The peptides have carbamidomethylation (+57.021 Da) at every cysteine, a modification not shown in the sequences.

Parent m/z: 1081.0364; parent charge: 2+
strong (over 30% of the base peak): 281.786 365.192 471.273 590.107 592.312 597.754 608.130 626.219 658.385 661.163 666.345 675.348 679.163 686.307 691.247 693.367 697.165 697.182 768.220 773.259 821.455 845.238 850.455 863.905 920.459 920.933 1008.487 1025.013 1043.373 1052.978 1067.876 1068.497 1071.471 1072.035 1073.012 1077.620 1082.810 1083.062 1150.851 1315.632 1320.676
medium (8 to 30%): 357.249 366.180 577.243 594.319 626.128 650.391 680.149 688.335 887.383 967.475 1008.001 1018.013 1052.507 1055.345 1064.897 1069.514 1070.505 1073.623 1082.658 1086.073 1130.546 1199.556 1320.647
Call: NLHNITGVLMTDSDFVSAVK (confidence 90%)
Mods: none | Chemical formula: C94H153N25O31S | Precursor mass error: -14.0 ppm | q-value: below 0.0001 | Precursor neutral mass: 2160.058 Da
Labelled peaks: 365.192 -> b3; 592.312 -> b5; 650.391 -> y6; 675.348 -> b6-H2O; 693.367 -> b6; 967.475 -> y9; 1008.001 -> b19++; 1072.035 -> p-H2O++; 1199.556 -> y11

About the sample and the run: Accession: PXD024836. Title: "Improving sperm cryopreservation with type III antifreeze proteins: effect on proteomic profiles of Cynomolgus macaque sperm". The sample: organism: Macaca fascicularis; material: sperm. Enzyme: trypsin. The instrument was timsTOF Pro.